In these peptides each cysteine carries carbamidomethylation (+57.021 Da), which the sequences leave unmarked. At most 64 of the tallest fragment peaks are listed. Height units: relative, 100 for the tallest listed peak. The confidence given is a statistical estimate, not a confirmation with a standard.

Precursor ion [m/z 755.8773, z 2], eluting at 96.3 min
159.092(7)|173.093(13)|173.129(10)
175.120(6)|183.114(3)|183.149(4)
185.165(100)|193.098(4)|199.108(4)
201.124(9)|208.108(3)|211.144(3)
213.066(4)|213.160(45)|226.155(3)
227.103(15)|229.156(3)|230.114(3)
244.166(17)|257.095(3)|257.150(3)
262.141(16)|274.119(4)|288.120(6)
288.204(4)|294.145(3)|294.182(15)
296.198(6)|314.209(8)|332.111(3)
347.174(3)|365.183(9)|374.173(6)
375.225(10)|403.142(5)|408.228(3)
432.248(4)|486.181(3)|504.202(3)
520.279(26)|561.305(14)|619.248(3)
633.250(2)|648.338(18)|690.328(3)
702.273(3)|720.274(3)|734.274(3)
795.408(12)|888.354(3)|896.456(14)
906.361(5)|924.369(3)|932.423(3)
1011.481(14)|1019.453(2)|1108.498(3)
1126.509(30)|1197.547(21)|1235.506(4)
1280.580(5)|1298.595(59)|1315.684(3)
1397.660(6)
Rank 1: no reliable match
Measured neutral mass: 1509.740 Da

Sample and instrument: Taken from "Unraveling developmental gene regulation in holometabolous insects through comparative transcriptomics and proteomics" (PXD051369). Origin (species): Bombyx mori. Sample details: material: whole animal; time: pupa, day 3 post-pupation; stage: pupa. Proteins were subjected to digestion with trypsin. Instrument: Orbitrap Exploris 480; fragmentation: HCD.